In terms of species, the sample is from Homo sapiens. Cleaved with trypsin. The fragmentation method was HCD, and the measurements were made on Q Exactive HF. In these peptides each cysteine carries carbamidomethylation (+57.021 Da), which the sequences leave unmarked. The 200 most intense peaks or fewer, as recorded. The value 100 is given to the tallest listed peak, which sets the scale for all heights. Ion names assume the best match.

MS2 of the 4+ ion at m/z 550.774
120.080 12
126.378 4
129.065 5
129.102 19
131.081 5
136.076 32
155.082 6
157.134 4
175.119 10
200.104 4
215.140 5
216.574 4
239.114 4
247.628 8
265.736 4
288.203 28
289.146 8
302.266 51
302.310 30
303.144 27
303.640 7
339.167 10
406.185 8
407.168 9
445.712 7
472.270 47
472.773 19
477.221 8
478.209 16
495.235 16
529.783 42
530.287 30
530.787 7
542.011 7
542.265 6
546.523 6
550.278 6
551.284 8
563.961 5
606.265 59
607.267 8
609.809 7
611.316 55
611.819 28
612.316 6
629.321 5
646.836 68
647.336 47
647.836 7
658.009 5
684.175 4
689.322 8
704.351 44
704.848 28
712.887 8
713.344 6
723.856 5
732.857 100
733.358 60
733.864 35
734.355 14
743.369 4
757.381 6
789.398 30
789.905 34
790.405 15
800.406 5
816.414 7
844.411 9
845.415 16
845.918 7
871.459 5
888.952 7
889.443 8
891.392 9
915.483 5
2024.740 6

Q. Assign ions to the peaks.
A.
- y1 +R, 175.119
- y2 +L, 288.203
- y7^2+, 472.270
- y8^2+ +D, 529.783
- y9^2+ +Y, 611.316
- y10^2+ +A, 646.836
- y11^2+ +D, 704.351
- y12^2+ +G, 732.857
- y13^2+ +L, 789.398
- y15^2+ +AQ, 888.952
- b2 +QA, 200.104
- b5 +SHA, 495.235
- y12-18^2+, 723.856
- y14-18^2+, 844.411
- b4-18, 406.185
- b4-17, 407.168
- b5-18, 477.221
- b5-17, 478.209
- b5-18^2+, 239.114
- b6-17, 606.265
- b6-18^2+, 303.144
- b6-17^2+, 303.640
- b9-17, 891.392
- b9-18^2+, 445.712
- p-17^4+, 546.523
- imm Y, 136.076
- y7^2+ isotope, 472.773
- y8^2+ isotope, 530.287
- y8^2+ 2nd isotope, 530.787
- b6-17 isotope, 607.267
- y9^2+ isotope, 611.819
- y9^2+ 2nd isotope, 612.316
- y10^2+ isotope, 647.336
- y10^2+ 2nd isotope, 647.836
- y11^2+ isotope, 704.848
- y12^2+ isotope, 733.358
- y12^2+ 2nd isotope, 733.864
- y13^2+ isotope, 789.905
- y13^2+ 2nd isotope, 790.405

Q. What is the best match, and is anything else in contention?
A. QASHAQLGDAYDQEIRELR
How sure: 0.99

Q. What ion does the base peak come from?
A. The signal at m/z 732.857 is annotated y12^2+: the last 12 residues (GDAYDQEIRELR), charge 2+.

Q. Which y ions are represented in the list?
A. y1, y2, y7, y8, y9, y10, y11, y12, y13 and y15.